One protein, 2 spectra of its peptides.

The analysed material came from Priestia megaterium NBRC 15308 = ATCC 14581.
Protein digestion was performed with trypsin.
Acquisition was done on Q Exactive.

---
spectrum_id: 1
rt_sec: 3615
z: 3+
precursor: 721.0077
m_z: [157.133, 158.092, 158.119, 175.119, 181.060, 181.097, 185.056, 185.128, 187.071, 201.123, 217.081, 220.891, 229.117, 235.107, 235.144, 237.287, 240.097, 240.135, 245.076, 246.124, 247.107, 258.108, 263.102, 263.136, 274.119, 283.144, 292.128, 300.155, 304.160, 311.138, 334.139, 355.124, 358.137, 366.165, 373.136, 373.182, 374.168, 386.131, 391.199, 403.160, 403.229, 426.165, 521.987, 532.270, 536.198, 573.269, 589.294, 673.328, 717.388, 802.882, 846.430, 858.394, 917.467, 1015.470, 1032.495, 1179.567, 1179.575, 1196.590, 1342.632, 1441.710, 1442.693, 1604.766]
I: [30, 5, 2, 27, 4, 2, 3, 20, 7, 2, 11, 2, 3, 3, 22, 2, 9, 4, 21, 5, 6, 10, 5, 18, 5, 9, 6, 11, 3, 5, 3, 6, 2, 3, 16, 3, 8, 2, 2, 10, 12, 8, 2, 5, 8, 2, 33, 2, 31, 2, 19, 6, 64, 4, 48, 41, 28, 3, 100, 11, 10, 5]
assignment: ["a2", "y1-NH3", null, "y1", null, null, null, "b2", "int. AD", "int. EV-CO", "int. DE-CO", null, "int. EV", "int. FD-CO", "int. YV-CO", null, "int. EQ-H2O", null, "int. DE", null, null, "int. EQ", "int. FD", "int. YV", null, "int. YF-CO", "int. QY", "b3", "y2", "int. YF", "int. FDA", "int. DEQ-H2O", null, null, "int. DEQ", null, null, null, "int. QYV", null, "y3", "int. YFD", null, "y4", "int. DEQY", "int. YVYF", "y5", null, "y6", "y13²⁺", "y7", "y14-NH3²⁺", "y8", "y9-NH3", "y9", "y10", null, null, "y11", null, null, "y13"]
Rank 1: LADEQYVYFDAEKGEVER
Conf.: 0.99

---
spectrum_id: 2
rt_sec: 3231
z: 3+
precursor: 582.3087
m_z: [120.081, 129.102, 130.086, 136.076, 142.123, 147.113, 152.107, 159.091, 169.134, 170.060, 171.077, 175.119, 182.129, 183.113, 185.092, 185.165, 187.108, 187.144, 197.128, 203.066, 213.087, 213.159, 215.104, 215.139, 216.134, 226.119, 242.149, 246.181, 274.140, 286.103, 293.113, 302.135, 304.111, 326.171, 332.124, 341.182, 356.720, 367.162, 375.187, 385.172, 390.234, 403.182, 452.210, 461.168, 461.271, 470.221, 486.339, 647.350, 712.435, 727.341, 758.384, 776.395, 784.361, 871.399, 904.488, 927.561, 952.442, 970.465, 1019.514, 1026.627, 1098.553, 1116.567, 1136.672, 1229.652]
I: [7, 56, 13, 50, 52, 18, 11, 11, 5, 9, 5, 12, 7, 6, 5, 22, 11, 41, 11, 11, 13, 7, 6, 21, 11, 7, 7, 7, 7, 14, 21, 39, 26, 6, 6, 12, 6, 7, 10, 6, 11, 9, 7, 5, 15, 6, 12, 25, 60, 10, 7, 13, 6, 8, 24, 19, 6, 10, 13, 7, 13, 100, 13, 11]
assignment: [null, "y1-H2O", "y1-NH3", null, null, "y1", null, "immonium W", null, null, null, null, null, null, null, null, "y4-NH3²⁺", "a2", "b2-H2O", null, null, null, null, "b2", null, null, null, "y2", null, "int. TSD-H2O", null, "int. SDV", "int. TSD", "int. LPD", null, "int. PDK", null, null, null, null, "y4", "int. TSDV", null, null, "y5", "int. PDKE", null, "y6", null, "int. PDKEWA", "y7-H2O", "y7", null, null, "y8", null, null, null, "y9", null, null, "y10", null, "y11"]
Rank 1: ITSDVLPDKEWAGSVK
Conf.: 0.99
Looks chimeric with: EGYEIQVSKPEVIVR [z=3] - 175.119 [y1], 486.339 [y4], 712.435 [y6], 927.561 [y8], 1026.627 [y9]

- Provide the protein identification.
  Efflux transporter, RND family, MFP subunit (BG04_3113, A0A0B6ASI0).

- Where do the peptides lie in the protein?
  LADEQYVYFDAEKGEVER (57-74), ITSDVLPDKEWAGSVK (239-254).

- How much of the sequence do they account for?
  The peptides cover 34 of the 376 residues, i.e. 9%.